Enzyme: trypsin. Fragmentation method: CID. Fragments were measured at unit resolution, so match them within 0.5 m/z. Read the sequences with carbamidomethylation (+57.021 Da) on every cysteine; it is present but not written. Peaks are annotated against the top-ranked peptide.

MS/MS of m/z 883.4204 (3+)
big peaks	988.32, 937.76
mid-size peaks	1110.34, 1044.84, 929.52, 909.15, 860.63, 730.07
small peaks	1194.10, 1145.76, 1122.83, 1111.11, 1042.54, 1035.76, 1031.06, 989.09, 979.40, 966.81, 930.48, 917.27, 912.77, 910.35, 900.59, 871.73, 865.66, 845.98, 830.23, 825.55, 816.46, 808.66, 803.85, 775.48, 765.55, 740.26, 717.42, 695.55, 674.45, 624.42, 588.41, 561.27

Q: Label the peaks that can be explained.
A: 561.27 [b6]; 624.42 [y6]; 674.45 [b7]; 695.55 [y7]; 730.07 [y14(2+)]; 765.55 [y15(2+)]; 775.48 [b8]; 808.66 [y8]; 830.23 [y16(2+)]; 909.15 [y18(2+)]; 937.76 [y19(2+)]; 988.32 [y20(2+)]; 1044.84 [y21(2+)]; 1110.34 [y22(2+)]; 1145.76 [y23(2+)]

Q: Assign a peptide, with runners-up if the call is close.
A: GDADAMITGGTEAPITHMAIAGFSASR - confident

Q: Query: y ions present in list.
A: y6, y7, y8, y14, y15, y16, y18, y19, y20, y21, y22 and y23.

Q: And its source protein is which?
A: 3-oxoacyl-[acyl-carrier-protein] synthase 2 (fabF, Q5TKS0), residues 175 to 201; number of other genes with the same peptide: 4.

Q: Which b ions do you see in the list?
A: b6, b7 and b8.